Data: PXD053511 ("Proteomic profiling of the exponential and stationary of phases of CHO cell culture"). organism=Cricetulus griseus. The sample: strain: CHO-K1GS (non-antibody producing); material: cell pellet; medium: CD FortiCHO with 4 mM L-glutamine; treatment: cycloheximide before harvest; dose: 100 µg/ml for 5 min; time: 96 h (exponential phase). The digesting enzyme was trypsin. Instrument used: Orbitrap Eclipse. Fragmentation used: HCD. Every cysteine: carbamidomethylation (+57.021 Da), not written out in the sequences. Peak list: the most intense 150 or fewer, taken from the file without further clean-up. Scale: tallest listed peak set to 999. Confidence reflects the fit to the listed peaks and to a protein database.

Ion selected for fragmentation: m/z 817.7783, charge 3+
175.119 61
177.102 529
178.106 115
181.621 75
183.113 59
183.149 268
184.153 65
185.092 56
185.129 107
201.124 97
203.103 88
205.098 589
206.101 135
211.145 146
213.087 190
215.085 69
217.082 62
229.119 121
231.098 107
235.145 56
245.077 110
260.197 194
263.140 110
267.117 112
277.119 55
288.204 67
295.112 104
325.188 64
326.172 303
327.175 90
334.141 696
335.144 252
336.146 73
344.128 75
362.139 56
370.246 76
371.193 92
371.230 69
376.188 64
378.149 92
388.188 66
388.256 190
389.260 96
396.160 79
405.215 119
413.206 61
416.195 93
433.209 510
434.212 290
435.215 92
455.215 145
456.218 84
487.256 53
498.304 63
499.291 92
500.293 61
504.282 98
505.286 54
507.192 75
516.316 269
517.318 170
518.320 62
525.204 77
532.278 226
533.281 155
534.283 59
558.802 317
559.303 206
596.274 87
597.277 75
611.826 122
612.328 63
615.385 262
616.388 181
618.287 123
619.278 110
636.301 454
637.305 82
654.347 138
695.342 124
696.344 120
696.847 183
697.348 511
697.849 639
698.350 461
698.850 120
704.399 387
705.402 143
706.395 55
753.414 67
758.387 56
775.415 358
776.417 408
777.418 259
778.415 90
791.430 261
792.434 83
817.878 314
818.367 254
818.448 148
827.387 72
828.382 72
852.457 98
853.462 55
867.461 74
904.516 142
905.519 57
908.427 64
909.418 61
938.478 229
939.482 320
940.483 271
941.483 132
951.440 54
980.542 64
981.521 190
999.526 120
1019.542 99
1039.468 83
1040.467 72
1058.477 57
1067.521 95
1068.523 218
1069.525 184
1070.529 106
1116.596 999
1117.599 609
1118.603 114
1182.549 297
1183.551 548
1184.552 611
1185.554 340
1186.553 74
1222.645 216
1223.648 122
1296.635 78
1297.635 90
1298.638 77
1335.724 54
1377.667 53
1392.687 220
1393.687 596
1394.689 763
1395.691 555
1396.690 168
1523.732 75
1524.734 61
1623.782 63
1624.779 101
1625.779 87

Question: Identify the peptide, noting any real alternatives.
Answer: {"LAADPSVVNLGQGLPDISPPTYVK": "99%"}

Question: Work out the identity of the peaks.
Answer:
  704.399 y6
  791.430 y7
  904.516 y8
  1019.542 y9
  1116.596 y10
  558.802 y10 2+
  185.129 b2
  371.193 b4
  654.347 b7
  753.414 b8
  867.461 b9
  980.542 b10
  1222.645 b13
  1335.724 b14
  559.303 y10 2+ iso1
  705.402 y6 iso1
  792.434 y7 iso1
  905.519 y8 iso1
  1117.599 y10 iso1
  1118.603 y10 iso2
  1223.648 b13 iso1
Likely co-fragmented peptide: GFEVVYMTEPIDEYCVQQLK (3+), giving b2 205.098, y2 260.197, b3 334.141, y3 388.256, b4 433.209, y4 516.316, b5 532.278, y5 615.385, b6 695.342, y6 775.415, y7 938.478, y8 1067.521, y9 1182.549, y11 1392.687